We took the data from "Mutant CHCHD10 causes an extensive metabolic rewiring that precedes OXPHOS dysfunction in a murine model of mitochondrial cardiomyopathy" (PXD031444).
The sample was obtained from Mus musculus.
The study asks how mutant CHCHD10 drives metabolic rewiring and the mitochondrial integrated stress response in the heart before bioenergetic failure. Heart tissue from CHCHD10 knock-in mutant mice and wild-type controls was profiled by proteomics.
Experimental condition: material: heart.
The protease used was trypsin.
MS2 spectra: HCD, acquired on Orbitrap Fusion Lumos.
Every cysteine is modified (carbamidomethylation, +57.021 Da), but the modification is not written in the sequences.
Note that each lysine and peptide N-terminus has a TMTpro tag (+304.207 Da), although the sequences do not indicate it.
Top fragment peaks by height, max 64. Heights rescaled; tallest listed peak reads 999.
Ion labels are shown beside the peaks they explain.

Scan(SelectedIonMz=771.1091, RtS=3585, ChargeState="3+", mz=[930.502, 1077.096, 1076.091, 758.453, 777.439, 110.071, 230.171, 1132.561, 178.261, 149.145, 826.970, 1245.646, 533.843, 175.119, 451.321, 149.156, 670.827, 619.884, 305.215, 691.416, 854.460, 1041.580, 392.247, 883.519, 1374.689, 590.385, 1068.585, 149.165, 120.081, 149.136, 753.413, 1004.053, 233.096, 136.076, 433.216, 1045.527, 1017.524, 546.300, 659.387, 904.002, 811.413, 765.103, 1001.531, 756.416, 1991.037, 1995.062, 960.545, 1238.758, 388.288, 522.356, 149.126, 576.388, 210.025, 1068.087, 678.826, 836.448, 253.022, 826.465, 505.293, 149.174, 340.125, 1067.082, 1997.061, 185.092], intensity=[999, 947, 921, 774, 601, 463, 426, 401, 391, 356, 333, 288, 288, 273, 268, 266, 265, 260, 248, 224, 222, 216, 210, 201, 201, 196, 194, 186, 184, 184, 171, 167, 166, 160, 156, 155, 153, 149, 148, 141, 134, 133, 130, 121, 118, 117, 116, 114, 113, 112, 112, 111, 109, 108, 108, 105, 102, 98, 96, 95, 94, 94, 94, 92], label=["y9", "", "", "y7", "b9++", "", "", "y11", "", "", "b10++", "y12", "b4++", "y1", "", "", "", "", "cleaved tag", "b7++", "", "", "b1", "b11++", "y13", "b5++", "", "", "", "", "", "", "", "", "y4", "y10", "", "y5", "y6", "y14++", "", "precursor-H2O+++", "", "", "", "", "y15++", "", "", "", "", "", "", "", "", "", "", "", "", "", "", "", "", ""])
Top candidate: SLKEISDGDVIISGNR
Estimated confidence: secure
PTMs: only the fixed ones
Molecular formula: C87[13C]14H173N23[15N]4O33
Matched intensity: 41%
Bonds covered: 12 of 15
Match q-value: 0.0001
Protein: Epidermal growth factor receptor (Egfr, Q01279)
Location: 452-467
Taxon: Mus musculus